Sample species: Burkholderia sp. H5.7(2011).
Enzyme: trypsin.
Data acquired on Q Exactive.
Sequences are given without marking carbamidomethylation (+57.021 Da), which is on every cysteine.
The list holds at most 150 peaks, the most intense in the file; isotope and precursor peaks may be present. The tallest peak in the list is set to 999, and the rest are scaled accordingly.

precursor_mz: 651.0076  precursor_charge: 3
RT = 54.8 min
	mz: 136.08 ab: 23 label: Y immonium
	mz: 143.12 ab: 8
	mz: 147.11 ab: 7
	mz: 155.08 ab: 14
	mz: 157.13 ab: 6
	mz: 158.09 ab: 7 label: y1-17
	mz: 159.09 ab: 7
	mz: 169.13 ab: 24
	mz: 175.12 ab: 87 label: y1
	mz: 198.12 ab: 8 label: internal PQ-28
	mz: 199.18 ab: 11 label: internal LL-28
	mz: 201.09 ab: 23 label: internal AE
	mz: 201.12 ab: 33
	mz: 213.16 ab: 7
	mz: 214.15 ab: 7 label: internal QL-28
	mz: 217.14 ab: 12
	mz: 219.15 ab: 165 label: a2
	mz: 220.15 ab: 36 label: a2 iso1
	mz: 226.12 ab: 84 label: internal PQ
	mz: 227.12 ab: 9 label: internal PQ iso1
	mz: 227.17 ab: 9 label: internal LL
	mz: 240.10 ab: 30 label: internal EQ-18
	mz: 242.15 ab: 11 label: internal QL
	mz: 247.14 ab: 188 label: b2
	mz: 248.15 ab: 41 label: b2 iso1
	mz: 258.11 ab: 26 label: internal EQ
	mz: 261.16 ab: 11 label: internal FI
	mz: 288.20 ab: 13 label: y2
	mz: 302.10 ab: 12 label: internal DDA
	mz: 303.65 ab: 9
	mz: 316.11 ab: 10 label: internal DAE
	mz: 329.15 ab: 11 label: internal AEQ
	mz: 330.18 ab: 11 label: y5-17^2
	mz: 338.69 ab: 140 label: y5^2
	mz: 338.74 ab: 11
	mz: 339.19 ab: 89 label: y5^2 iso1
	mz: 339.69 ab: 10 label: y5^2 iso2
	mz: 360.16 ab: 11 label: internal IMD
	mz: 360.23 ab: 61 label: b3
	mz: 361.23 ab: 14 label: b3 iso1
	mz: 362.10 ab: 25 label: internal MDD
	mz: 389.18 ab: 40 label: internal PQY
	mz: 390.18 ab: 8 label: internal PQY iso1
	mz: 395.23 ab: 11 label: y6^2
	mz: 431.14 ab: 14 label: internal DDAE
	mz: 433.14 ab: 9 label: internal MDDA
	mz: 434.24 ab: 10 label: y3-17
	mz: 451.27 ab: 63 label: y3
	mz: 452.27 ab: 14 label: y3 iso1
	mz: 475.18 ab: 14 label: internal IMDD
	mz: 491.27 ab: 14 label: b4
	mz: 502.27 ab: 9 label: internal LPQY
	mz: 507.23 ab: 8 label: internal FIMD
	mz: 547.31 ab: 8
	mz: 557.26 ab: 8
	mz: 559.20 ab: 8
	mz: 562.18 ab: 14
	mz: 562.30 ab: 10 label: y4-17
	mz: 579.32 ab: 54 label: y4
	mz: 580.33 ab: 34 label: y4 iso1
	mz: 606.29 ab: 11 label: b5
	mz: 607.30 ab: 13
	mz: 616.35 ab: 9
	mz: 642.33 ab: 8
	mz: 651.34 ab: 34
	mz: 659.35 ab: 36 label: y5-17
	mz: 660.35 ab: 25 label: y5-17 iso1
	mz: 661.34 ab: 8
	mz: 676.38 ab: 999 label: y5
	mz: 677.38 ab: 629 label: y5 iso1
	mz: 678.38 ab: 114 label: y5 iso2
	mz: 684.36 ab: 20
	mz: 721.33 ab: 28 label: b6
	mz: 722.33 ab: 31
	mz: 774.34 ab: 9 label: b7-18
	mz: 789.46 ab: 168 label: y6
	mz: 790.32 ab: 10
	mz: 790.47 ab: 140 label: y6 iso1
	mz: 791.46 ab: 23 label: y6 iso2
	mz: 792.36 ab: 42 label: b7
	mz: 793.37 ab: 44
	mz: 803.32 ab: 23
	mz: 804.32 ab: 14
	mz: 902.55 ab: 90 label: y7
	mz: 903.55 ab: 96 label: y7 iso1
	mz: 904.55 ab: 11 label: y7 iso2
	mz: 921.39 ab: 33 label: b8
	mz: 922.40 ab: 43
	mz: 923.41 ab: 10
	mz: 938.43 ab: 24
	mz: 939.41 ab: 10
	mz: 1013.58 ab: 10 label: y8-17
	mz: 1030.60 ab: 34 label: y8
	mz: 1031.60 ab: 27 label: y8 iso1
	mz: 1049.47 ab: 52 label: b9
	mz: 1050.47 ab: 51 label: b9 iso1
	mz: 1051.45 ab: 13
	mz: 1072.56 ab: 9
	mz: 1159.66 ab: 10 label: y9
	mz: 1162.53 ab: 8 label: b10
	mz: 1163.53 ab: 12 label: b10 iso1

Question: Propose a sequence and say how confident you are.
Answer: VFIMDDAEQLLPQYLR
P(correct): 99%
Other contenders: none found

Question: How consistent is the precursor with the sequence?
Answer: We calculate m/z 651.0046, so the error is +4.5 ppm.

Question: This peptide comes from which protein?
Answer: Chaperone protein HtpG (htpG, A0AAX2RU51, Burkholderia cepacia), residues 307 to 322 (not unique: other genes encoding it, 1).

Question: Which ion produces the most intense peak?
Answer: At m/z 676.38 the ion is y5, which denotes the last 5 residues (PQYLR), charge 1+.

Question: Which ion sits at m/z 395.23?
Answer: m/z 395.23 corresponds to y6^2, i.e. the last 6 residues (LPQYLR), charge 2+.